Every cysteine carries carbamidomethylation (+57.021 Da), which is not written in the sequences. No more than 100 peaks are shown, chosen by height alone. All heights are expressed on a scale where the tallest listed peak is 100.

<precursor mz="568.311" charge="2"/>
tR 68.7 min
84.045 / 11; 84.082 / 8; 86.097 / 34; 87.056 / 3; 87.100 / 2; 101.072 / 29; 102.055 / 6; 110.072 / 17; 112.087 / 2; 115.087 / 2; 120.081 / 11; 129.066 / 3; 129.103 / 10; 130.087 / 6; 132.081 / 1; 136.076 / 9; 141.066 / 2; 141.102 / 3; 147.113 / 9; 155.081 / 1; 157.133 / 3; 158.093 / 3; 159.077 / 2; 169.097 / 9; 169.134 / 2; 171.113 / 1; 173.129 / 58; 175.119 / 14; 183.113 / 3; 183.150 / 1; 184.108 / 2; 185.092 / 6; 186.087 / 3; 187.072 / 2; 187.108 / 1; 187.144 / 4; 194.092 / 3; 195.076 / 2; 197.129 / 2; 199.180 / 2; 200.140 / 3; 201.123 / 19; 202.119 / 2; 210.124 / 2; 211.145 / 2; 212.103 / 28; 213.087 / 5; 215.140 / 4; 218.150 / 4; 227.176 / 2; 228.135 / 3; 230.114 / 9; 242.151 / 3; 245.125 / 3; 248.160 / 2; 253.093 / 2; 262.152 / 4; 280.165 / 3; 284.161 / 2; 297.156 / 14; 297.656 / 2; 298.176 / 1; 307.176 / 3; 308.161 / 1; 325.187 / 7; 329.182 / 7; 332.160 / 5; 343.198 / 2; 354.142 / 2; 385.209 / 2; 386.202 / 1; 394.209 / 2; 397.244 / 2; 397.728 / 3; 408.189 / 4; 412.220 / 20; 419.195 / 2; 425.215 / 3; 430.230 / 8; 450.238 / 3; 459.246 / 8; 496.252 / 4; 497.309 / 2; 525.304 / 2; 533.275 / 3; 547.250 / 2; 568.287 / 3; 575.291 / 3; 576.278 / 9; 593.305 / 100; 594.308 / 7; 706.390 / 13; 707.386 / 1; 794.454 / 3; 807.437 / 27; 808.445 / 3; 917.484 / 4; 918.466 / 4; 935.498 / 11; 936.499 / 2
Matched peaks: 84.045 is Q-NH3 immonium, 86.097 is L/I immonium, 87.100 is L/I immonium isotope, 101.072 is Q immonium, 112.087 is R-NH3 immonium, 136.076 is Y immonium, 141.102 is PA-CO internal, 158.093 is y1-NH3, 169.097 is PA internal, 173.129 is a2, 175.119 is y1, 183.113 is b2-H2O, 183.150 is IP-CO internal, 187.144 is TI-CO internal, 197.129 is TI-H2O internal, 201.123 is b2, 202.119 is QT-CO internal, 211.145 is IP internal, 212.103 is QT-H2O internal, 215.140 is TI internal, 230.114 is QT internal, 242.151 is LQ internal, 245.125 is y2-NH3, 262.152 is y2, 297.156 is y5++, 297.656 is y5++ isotope, 325.187 is LQT-H2O internal, 329.182 is b3, 332.160 is PAY internal, 343.198 is LQT internal, 408.189 is y3-NH3, 412.220 is b4-H2O, 419.195 is PAYS internal, 425.215 is y3, 430.230 is b4, 459.246 is y8-H2O++, 496.252 is y4, 525.304 is b5-H2O, 575.291 is y5-H2O, 576.278 is y5-NH3, 593.305 is y5, 594.308 is y5 isotope, 706.390 is y6, 807.437 is y7, 808.445 is y7 isotope, 917.484 is y8-H2O, 918.466 is y8-NH3, 935.498 is y8, 936.499 is y8 isotope
Shortlist:
1. SLQTIPAYSR	near certain
Chemical formula: C50H82N14O16
Calculated monoisotopic mass: 1134.6033 Da
Explained intensity: 76%
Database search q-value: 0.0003
Organism: Caenorhabditis elegans
Residues the ladder does not order: S1-L2

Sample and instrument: Species in the dataset: Caenorhabditis elegans and Homo sapiens. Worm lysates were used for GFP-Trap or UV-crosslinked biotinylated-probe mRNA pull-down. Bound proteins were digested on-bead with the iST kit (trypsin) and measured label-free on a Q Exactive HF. Protein digestion was performed with trypsin. Instrument = Q Exactive HF; fragmentation = HCD.